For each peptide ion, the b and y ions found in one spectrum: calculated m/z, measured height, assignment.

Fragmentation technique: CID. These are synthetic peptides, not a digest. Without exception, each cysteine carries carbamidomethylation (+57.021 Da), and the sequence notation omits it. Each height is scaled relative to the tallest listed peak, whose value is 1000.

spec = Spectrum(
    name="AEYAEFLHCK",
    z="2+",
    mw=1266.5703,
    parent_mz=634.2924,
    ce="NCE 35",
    mzs=np.array([1121.472,1067.498,961.441,904.435,833.397,824.383,711.298,704.355,598.774,564.230,561.240,557.286,534.253,452.721,444.202,435.187,417.202,364.150,352.681,307.143,201.087]),
    intensities=np.array([70,330,270,410,330,110,70,430,230,60,30,250,1000,70,350,70,50,230,20,270,110]),
    assignment=["b9","y8","b8","y7","y6","b7","b6","y5","y9^2","b5","b9^2","y4","y8^2","y7^2","y3","b4","y6^2","b3","y5^2","y2","b2"]
)

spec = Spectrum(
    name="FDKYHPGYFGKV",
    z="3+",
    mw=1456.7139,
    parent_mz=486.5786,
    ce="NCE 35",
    mzs=np.array([788.373,767.409,691.320,670.356,655.830,613.334,606.777,598.317,578.267,554.261,534.269,504.732,452.737,450.271,423.201,394.690,384.208,346.164,303.203,263.103,246.181]),
    intensities=np.array([30,80,480,260,70,60,140,140,50,10,50,20,20,50,50,60,1000,70,10,50,10]),
    assignment=["b6","y7","b5","y6","y11^2","y5","b10^2","y10^2","b9^2","b4","y9^2","b8^2","y8^2","y4","b7^2","b6^2","y7^2","b5^2","y3","b2","y2"]
)

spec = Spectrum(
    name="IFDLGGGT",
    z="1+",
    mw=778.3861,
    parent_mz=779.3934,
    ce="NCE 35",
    mzs=np.array([666.309,660.335,603.314,546.292,519.241,489.271,404.214,376.187,291.130,261.160]),
    intensities=np.array([40,1000,500,460,190,240,180,460,20,30]),
    assignment=["y7","b7","b6","b5","y6","b4","y5","b3","y4","b2"]
)

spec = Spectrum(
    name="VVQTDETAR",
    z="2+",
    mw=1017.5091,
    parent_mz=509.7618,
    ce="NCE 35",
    mzs=np.array([919.448,844.405,820.380,773.368,692.321,672.320,591.273,543.277,476.246,460.228,428.250,410.693,347.204,327.203,246.156,199.144,175.119]),
    intensities=np.array([10,30,740,30,570,30,190,80,140,100,110,1000,90,250,50,220,50]),
    assignment=["y8","b8","y7","b7","y6","b6","y5","b5","y4","y8^2","b4","y7^2","y3","b3","y2","b2","y1"]
)

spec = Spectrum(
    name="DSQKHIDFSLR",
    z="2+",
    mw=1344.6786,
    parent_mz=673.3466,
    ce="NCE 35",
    mzs=np.array([1171.574,1143.627,1058.490,1015.568,971.458,887.473,824.390,750.414,709.363,637.330,615.833,596.279,586.291,572.317,529.749,522.303,508.288,486.233,459.220,444.240,375.235,355.185,331.125,288.203]),
    intensities=np.array([30,10,20,110,20,1000,290,300,140,330,710,20,40,30,30,530,140,20,30,150,40,10,70,40]),
    assignment=["b10","y9","b9","y8","b8","y7","b7","y6","b6","y5","y10^2","b5","b10^2","y9^2","b9^2","y4","y8^2","b8^2","b4","y7^2","y3","b6^2","b3","y2"]
)

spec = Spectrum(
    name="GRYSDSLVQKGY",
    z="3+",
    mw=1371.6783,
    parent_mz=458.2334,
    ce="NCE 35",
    mzs=np.array([779.368,666.284,658.336,596.309,594.325,580.285,579.252,567.799,503.751,495.256,439.722,397.724,390.188,377.193,367.198,354.208,333.646,297.666,248.132,239.103,182.081]),
    intensities=np.array([120,50,150,90,350,20,30,30,50,390,1000,30,260,40,110,60,20,190,20,20,80]),
    assignment=["b7","b6","y11^2","b11^2","y5","y10^2","b5","b10^2","b9^2","y4","b8^2","y7^2","b7^2","b3","y3","y6^2","b6^2","y5^2","y4^2","y2","y1"]
)